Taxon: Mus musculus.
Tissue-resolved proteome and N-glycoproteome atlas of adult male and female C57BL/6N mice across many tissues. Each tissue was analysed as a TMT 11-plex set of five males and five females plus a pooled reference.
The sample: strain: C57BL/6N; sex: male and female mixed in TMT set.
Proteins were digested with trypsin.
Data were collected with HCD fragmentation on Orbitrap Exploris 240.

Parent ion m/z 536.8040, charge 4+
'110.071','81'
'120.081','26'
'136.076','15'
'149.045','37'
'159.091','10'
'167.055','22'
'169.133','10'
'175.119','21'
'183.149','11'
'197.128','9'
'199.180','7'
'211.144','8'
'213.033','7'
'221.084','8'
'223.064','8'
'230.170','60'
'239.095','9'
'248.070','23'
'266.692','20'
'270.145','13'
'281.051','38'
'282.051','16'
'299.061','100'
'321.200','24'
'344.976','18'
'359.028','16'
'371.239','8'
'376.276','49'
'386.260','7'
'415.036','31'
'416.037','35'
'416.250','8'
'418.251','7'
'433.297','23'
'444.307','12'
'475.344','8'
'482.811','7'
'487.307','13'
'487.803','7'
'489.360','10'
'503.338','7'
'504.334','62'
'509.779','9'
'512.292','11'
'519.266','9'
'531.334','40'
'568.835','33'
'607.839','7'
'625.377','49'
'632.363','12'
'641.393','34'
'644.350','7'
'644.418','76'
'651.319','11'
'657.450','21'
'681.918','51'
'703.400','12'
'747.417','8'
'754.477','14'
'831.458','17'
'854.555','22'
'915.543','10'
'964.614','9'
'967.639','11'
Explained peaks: y(1) +K[TMT6plex] (376.276), y(2) +G (433.297), y(7)(2+) (509.779), y(9)(2+) +PV (607.839), b(4) (632.363), b(5) +A (703.400), b(7) +AG (831.458), immonium H (110.071), immonium Y (136.076), whole tag (230.170)
Peptide: [TMT6plex]-SIMAAAGVPVVEGYHGK[TMT6plex]
Match probability: 0.90
Molecular formula: C91[13C]8H160N22[15N]2O26S
Backbone bonds with an ion: 7 of 16
Observed mass: 2143.187 Da